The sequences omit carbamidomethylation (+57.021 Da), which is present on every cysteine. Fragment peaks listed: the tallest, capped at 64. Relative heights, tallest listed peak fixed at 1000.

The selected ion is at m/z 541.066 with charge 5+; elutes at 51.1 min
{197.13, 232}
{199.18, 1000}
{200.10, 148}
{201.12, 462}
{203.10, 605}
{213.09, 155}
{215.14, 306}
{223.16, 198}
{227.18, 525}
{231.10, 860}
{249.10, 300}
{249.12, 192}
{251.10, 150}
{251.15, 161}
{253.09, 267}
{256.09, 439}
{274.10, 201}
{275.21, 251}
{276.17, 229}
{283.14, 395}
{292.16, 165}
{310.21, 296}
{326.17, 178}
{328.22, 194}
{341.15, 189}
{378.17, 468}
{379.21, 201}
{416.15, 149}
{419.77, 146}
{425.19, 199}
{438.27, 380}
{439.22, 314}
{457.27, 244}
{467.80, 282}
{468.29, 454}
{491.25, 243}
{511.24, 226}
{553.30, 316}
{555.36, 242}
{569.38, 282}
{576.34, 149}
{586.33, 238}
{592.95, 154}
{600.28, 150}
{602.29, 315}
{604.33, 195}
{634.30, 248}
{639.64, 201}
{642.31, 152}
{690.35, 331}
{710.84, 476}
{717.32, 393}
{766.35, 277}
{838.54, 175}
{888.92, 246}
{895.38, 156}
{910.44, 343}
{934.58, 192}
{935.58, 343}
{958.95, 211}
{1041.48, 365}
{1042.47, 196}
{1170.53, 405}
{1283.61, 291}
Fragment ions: y2 (275.21), y3 (438.27), y4 (553.30), y5 (690.35), y7 (910.44), y8 (1041.48), y9 (1170.53), y10 (1283.61), y10^2 (642.31), y11^2 (710.84), y14^2 (888.92), y14^3 (592.95), b2 (227.18), b3 (328.22), b4 (457.27), b5 (604.33), y12-17^2 (766.35), y16-18^2 (958.95), b3-18 (310.21), b5-18 (586.33), a2 (199.18), a5 (576.34), internal-GTD-18 (256.09), internal-GTD (274.10), internal-TEF (378.17), internal-IQH (379.21), internal-YHD (416.15), internal-LTEF (491.25)
Ranked matches:
1. LLTEFYGTDIQHIEMGYHDYKK 0.99
Mods: none
Bonds covered: 14 of 21
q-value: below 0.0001
Organism: Phaeodactylum tricornutum
Measured neutral mass: 2700.294 Da

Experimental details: Sampled organism(s): Phaeodactylum tricornutum. Cells grown in Mf medium, then 3 days iron-deficient ± 1 µM Ga(III)-DFCH; sonication with digitonin, acetone precipitation, trypsin digestion, ZipTip desalting; nanoLC C18 50 cm, 2 h gradient, Q Exactive Plus, HCD Top20 DDA. The sample: material: cells. Proteolytic enzyme: trypsin. These spectra were measured on Q Exactive Plus.